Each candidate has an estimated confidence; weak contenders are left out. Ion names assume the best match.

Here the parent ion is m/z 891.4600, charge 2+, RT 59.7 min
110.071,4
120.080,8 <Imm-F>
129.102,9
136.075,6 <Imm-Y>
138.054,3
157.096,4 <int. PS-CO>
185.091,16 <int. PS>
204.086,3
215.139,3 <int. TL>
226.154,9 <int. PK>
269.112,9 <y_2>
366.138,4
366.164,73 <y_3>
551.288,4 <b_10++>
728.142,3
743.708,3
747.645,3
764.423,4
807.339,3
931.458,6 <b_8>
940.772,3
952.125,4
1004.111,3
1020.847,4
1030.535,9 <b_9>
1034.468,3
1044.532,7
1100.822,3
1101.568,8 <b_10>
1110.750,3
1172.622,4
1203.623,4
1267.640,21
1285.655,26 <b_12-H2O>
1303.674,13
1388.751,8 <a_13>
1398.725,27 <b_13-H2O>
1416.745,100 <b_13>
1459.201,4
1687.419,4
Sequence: FPKPPSYNVATTLPSY
Estimated probability: 0.90
Modified residues: none
Theoretical neutral mass: 1780.9036 Da
Matched intensity: 72%
Cleavages seen: 5 of 15
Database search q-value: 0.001
Organism: Bos taurus
Neutral mass: 1780.905 Da
Order taken from the database: F1-N8, T11-L13, S15-Y16

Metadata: The sample comes from Bos taurus. The workflow contained no protease digestion step.